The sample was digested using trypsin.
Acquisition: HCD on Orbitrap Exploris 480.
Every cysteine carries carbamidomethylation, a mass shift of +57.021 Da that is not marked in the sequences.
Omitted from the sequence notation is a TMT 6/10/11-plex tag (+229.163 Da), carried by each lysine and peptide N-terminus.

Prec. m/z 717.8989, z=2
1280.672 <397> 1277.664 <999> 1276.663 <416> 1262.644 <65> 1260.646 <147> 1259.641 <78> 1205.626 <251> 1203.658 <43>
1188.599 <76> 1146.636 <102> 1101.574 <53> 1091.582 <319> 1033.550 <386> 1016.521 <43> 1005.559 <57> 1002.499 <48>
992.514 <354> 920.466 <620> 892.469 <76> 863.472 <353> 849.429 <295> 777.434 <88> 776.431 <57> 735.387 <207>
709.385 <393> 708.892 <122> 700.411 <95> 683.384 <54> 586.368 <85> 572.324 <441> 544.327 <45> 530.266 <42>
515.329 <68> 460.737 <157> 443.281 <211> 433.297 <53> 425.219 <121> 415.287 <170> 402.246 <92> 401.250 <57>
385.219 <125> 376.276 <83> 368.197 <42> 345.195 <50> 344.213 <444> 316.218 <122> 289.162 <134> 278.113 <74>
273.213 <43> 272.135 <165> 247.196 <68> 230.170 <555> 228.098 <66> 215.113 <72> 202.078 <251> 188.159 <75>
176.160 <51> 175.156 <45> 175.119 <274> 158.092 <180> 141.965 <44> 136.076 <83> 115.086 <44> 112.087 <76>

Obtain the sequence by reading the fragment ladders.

Precursor m/z 717.8989 at 2+ works out to 1433.783 Da neutral mass.

y ions: C-terminus first, starting mass water plus a proton (19.018):
y1 175.119: +156.101 = R
y? 289.162: +114.043 = maybe N, or G + G
y? 402.246: +113.084 = L/I
y? 515.329: +113.083 = L/I
y? 586.368: +71.039 = A
y? 700.411: +114.043 = N
y? 863.472: +163.061 = Y
y? 992.514: +129.042 = E
y? 1091.582: +99.068 = V
Whole peptide (MH+) minus the last y ion: 343.21 = N with the terminal +229.16

Start at 1.007 (a proton) and follow the b series from the N-terminus:
b1 344.213: +343.206 = N with the terminal +229.16
b2 443.281: +99.068 = V
b3 572.324: +129.043 = E
b4 735.387: +163.063 = Y
b5 849.429: +114.042 = N
b6 920.466: +71.037 = A
b7 1033.550: +113.084 = L/I
b8 1146.636: +113.086 = L/I
b9 1203.658: +57.022 = G
MH+ less water exceeds the last b ion by 213.12, corresponding to a gap, perhaps G + R, or N + V

Across the two ladders, b 1203.658 to the complement of y 175.119: 57.02 = G

The peptide assignment is NVEYNALLGGR, for which the calculated mass is 1433.783 Da. The steps do not tell L from I, so the letters chosen there are not shown by the ladders.

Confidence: 0.99
Identified fragments:
112.087	Imm-R-NH3
136.076	Imm-Y
158.092	y1-NH3
175.119	y1
215.113	y2-NH3
230.170	cleaved tag
272.135	y3-NH3
278.113	int YN
289.162	y3
316.218	a1
344.213	b1
385.219	y4-NH3
402.246	y4
415.287	a2
443.281	b2
515.329	y5
544.327	a3
572.324	b3
586.368	y6
683.384	y7-NH3
700.411	y7
708.892	precursor-H2O++
709.385	precursor-NH3++
735.387	b4
849.429	b5
863.472	y8
892.469	a6
920.466	b6
992.514	y9
1005.559	a7
1016.521	b7-NH3
1033.550	b7
1091.582	y10
1146.636	b8
1203.658	b9